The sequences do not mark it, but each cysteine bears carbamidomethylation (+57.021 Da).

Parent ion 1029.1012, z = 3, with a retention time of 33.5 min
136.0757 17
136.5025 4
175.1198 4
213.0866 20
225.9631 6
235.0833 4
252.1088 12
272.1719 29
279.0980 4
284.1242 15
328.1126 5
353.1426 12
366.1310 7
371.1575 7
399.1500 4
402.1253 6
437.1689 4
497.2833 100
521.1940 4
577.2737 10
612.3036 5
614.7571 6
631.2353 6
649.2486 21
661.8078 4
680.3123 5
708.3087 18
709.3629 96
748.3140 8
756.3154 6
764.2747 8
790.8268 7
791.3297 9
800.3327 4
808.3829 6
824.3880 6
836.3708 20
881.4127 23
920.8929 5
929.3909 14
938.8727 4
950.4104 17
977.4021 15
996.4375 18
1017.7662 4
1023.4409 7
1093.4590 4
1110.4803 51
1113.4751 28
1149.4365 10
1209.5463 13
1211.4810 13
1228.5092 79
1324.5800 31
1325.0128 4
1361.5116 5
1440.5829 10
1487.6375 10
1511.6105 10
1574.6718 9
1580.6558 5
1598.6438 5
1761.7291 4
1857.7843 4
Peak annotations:
175.1198: y1
272.1719: y2
497.2833: y4
612.3036: y5
709.3629: y6
824.3880: y7
881.4127: y8
996.4375: y9
1110.4803: y10
1209.5463: y11
1324.5800: y12
1487.6375: y13
1574.6718: y14
1857.7843: y17
929.3909: y17²⁺
252.1088: b2
577.2737: b5
708.3087: b6
836.3708: b7
950.4104: b8
1113.4751: b9
1228.5092: b10
614.7571: b10²⁺
1440.5829: b12
1511.6105: b13
756.3154: b13²⁺
1598.6438: b14
1761.7291: b15
938.8727: b16²⁺
1093.4590: y10-NH3
920.8929: y17-NH3²⁺
235.0833: b2-NH3
1211.4810: b10-NH3
1580.6558: b14-H2O
790.8268: b14-H2O²⁺
213.0866: int PD
279.0980: int YD
284.1242: int PDA
328.1126: int DPD
366.1310: int SYD
371.1575: int PDAS
399.1500: int DPDA
402.1253: int NDGD
437.1689: int DASY
649.2486: int PDASYD
136.0757: imm(Y)
791.3297: b14-H2O²⁺ iso1
Rank 1: NHPDLMQNYDPDASYDVNDGDPDPQPR
Assignment confidence: 0.99
Modifications: none
Formula: C129H185N37O50S
Monoisotopic mass: 3084.2792 Da
Precursor error: +0.8 ppm
Backbone bonds with an ion: 21 of 26
Measured neutral mass: 3084.282 Da

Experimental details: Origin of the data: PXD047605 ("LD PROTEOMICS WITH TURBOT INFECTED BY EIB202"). In terms of species, the sample is from Scophthalmus maximus. Sample details: material: liver lipid droplets; time: 48 hours post-injection; treatment: PBS injection (control). Proteins were cut into peptides with trypsin. Instrument: Q Exactive HF, HCD.